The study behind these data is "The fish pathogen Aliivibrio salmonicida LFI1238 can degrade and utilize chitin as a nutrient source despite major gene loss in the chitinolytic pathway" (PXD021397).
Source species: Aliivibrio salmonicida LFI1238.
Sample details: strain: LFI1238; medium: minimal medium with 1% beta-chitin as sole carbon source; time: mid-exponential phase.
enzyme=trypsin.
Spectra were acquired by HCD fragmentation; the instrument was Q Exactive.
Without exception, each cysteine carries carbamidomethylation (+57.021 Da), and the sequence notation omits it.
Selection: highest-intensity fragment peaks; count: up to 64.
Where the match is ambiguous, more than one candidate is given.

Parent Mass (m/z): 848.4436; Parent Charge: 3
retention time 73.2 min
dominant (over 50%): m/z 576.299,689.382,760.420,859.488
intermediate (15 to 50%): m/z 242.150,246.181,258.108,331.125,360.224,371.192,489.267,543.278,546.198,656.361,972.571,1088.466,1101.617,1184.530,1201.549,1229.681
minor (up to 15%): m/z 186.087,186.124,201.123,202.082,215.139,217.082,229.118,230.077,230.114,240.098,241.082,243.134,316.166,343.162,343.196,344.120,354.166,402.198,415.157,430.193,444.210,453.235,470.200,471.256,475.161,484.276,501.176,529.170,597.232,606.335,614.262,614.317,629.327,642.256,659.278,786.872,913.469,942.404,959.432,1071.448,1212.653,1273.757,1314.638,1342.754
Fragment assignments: 246.181 (y2) | 360.224 (y3) | 489.267 (y4) | 576.299 (y5) | 689.382 (y6) | 760.420 (y7) | 859.488 (y8) | 972.571 (y9) | 1101.617 (y10) | 1229.681 (y11) | 1342.754 (y12) | 186.087 (b2) | 415.157 (b4) | 546.198 (b5) | 659.278 (b6) | 959.432 (b9) | 1088.466 (b10) | 1201.549 (b11) | 1314.638 (b12) | 343.196 (y3-NH3) | 471.256 (y4-H2O) | 1212.653 (y11-NH3) | 606.335 (y11-H2O++) | 529.170 (b5-NH3) | 642.256 (b6-NH3) | 942.404 (b9-NH3) | 1071.448 (b10-NH3) | 1184.530 (b11-NH3) | 201.123 (internal-IS) | 202.082 (internal-SN) | 215.139 (internal-EL-CO) | 217.082 (internal-SE) | 229.118 (internal-VE) | 230.077 (internal-ND) | 230.114 (internal-QE-CO) | 240.098 (internal-QE-H2O) | 242.150 (internal-IQ) | 243.134 (internal-EL) | 258.108 (internal-QE) | 331.125 (internal-SEN) | 343.162 (internal-NVE) | 344.120 (internal-NDN) | 371.192 (internal-IQE) | 430.193 (internal-SNVE) | 444.210 (internal-LSEN) | 475.161 (internal-NDNM) | 484.276 (internal-ELIQ)
Putative peptide: ANDNMISNVELIQELVALSENVK
Estimated probability: 99%
PTMs: none | Theoretical neutral mass: 2542.2949 Da | Precursor mass error: +5.5 ppm | Explained intensity: 83% | Cleavages seen: 17 of 22 | Protein's organism: Aliivibrio salmonicida | Neutral mass: 2542.309 Da